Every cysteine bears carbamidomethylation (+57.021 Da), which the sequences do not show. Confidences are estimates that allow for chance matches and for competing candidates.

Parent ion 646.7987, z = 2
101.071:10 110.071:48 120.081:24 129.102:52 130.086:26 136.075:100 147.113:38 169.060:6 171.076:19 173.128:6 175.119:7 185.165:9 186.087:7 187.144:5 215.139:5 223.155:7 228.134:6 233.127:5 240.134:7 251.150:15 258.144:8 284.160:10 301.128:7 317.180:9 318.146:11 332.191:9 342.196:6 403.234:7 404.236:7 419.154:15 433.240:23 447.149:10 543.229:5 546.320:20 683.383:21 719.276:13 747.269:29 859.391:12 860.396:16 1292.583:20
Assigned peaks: 101.071 imm. Q | 110.071 imm. H | 129.102 y1-H2O | 130.086 y1-NH3 | 136.075 imm. Y | 147.113 y1 | 169.060 b2 | 186.087 internal-GQ | 187.144 internal-IT-CO | 215.139 internal-IT | 223.155 internal-HI-CO | 251.150 internal-HI | 258.144 y2-NH3 | 301.128 internal-YH | 332.191 y3 | 342.196 y6^2+ | 419.154 a4 | 433.240 y4 | 447.149 b4 | 546.320 y5 | 683.383 y6 | 719.276 a6 | 747.269 b6 | 1292.583 precursor
Plausible peptides:
1. [-17.0265]-QGDYYHITGQK (firm, 99%)
Modifications: cyclisation to pyroglutamate on the N-terminus | Elemental formula: C58H81N15O19 | Calculated monoisotopic mass: 1291.5833 Da | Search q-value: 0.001 | Neutral mass: 1291.583 Da

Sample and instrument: Digestion: trypsin. The measurements were made on Q Exactive. Multiply charged fragments may be listed at their singly charged m/z, since the data were charge-deconvoluted.